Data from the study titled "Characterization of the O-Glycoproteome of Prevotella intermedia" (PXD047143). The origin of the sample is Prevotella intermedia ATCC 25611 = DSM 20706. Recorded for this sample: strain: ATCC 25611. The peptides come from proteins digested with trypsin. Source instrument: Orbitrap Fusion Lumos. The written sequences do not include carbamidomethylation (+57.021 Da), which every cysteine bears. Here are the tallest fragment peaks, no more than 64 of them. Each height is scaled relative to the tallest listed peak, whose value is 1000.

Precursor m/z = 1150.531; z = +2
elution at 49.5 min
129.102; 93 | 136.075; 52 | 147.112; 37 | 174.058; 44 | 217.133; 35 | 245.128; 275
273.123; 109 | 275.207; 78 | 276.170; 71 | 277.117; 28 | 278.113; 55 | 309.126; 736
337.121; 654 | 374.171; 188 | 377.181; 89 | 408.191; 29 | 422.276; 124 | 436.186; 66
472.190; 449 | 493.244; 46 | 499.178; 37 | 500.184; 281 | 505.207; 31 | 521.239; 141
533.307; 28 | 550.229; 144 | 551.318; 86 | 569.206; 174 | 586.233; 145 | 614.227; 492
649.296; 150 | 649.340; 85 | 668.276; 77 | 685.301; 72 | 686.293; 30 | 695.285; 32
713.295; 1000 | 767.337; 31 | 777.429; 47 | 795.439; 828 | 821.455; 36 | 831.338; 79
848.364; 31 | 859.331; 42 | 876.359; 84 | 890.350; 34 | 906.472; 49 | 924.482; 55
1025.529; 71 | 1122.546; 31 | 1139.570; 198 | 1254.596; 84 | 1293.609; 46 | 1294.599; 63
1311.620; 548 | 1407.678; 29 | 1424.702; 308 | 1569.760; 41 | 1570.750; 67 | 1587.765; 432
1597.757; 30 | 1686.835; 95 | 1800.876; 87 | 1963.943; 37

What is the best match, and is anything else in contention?
(ac)-MYYNVYIGDNTEPFEFKK [90%]

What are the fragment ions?
129.102 y1-H2O, 136.075 immonium Y, 147.112 y1, 174.058 b1, 217.133 int PF-CO, 245.128 int PF, 275.207 y2, 276.170 int FK, 277.117 int FE, 278.113 int YN, 309.126 a2, 337.121 b2, 374.171 int EPF, 377.181 int YNV, 422.276 y3, 472.190 a3, 500.184 b3, 521.239 int PFEF, 533.307 y4-H2O, 551.318 y4, 586.233 a4, 614.227 b4, 685.301 a5, 695.285 b5-H2O, 713.295 b5, 777.429 y6-H2O, 795.439 y6, 848.364 a6, 859.331 b6-NH3, 876.359 b6, 906.472 y7-H2O, 924.482 y7, 1025.529 y8, 1122.546 y9-NH3, 1139.570 y9, 1254.596 y10, 1293.609 y11-H2O, 1294.599 y11-NH3, 1311.620 y11, 1407.678 y12-NH3, 1424.702 y12, 1569.760 y13-H2O, 1570.750 y13-NH3, 1587.765 y13, 1686.835 y14, 1800.876 y15, 1963.943 y16

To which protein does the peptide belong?
Lipocalin-like domain-containing protein (CUB97_07310, A0A2M8MA30), residues 387 to 404; the same sequence is also encoded elsewhere (other genes: 12).

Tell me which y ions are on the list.
y1, y2, y3, y4, y6, y7, y8, y9, y10, y11, y12, y13, y14, y15 and y16.